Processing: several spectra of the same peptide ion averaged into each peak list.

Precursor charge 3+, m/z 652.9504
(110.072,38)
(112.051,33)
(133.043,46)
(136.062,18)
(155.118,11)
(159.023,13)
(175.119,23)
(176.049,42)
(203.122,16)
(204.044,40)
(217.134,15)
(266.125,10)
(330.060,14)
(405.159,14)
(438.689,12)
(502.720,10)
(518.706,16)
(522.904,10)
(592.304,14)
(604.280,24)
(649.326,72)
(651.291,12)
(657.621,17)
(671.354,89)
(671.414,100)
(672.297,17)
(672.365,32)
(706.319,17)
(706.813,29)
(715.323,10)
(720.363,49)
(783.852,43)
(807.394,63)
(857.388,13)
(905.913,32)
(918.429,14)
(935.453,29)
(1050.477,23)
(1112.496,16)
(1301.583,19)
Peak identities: y1 = 175.119 | y6 = 592.304 | y7 = 649.326 | y8 = 720.363 | y9 = 807.394 | y10 = 935.453 | y11 = 1050.477 | y14 = 1301.583 | y14 2+ = 651.291 | y15 2+ = 715.323 | y16 2+ = 783.852 | y16 3+ = 522.904 | y17 2+ = 857.388 | y18 2+ = 905.913 | y18 3+ = 604.280 | y10-NH3 = 918.429 | y15-H2O 2+ = 706.319 | y15-NH3 2+ = 706.813 | internal HQ = 266.125 | imm(H) = 110.072
Top candidate: (+43.01)-CPFHQGGHDQSAGGGTTTR
Confidence: 99%
Not ruled out: none found
Mods: carbamylation on the N-terminus
Calculated monoisotopic mass: 1955.8293 Da
Intensity explained: 49%

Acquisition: Sample from Escherichia coli. Fragmentation by HCD.